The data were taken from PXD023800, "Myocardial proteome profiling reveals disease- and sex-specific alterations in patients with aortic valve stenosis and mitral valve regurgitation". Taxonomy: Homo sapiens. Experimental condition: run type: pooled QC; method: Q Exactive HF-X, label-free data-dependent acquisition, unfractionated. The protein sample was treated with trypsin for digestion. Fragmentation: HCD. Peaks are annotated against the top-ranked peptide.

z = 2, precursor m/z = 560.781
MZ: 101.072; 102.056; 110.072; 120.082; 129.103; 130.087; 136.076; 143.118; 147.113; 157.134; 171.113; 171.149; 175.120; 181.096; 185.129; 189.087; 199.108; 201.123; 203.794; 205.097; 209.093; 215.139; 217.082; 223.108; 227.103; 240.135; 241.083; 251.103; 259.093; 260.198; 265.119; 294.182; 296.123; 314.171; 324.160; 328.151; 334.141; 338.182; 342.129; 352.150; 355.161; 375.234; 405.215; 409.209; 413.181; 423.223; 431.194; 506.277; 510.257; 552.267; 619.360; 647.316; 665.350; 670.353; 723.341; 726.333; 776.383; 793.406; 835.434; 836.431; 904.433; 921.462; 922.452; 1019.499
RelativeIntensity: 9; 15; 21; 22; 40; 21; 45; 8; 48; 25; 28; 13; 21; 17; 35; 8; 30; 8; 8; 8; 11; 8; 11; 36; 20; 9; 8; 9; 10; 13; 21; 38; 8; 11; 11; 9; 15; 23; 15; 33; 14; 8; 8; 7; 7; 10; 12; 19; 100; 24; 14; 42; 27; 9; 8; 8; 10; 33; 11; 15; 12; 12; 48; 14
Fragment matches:
101.072,immonium Q
102.056,immonium E
120.082,immonium F
129.103,y1-H2O
130.087,y1-NH3
147.113,y1
171.113,a2
181.096,b2-H2O
199.108,b2
209.093,int. PE-H2O
227.103,int. PE
241.083,int. EE-H2O
259.093,int. EE
294.182,y2
328.151,b3
355.161,int. PEQ
405.215,y3-H2O
423.223,y3
510.257,y8 2+
552.267,y4
665.350,y5
726.333,int. PEQIEE
776.383,y6-NH3
793.406,y6
904.433,y7-H2O
922.452,y7
1019.499,y8
Peptide: TPEQIEEFK
Conf.: high
Formula: C50H77N11O18 | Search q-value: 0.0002 | Organism: Homo sapiens | Observed mass: 1119.547 Da | Termini: one end was not made by the enzyme | Residues whose order the peaks leave open: none